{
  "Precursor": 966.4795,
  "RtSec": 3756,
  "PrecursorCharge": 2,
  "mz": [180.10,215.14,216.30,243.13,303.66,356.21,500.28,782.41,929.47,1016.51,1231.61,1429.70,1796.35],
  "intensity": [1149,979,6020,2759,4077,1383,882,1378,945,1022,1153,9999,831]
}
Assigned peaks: a2 215.14, b2 243.13, b3 356.21, y4 500.28, y7 782.41, y8 929.47, y9 1016.51, y11 1231.61, y13 1429.70
Sequences that fit:
  IEIM[Oxidation]PTSQSFGPQPVER [firm]
Modified residues: oxidation on M4; Chemical formula: C84H134N22O28S; Calculated monoisotopic mass: 1930.9459 Da; Explained intensity: 63%; Backbone bonds with an ion: 8 of 16; Protein: SDR family oxidoreductase (IGS65_003040, A0AAX1K411); Order taken from the database: I1-E2, P5-T6, S7-Q8, G11-Q13, P14-R17

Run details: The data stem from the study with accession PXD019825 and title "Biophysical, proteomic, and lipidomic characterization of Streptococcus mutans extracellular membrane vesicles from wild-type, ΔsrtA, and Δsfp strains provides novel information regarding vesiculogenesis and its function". Sample from Streptococcus mutans serotype C. Sample conditions: material: cytoplasmic membrane; medium: Terleckyj defined medium; genotype: wild type. Digestion enzyme: trypsin. Measurements were performed with Q Exactive HF as the instrument.